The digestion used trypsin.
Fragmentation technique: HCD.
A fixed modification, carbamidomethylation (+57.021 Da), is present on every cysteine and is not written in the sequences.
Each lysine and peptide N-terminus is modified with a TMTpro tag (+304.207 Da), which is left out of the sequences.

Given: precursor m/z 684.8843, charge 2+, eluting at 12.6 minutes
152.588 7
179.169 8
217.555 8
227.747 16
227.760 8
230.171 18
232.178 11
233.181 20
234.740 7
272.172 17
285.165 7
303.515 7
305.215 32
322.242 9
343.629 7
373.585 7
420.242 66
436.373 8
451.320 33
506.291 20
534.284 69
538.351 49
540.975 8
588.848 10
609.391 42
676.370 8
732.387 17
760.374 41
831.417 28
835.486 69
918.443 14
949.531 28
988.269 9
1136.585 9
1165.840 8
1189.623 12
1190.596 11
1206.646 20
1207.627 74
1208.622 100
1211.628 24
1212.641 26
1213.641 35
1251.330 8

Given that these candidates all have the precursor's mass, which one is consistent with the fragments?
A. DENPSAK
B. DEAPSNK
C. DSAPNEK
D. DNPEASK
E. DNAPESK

D fits best. b and y ions matched: 6 for A, 4 for B, 4 for C, 10 for D and 8 for E.

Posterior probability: 0.98
Assigned peaks: [(305.215, "cleaved tag"), (420.242, "b1"), (451.320, "y1"), (506.291, "a2"), (534.284, "b2"), (538.351, "y2"), (609.391, "y3"), (676.370, "parent-NH3^2+"), (732.387, "a4"), (760.374, "b4"), (831.417, "b5"), (835.486, "y5"), (918.443, "b6"), (949.531, "y6")]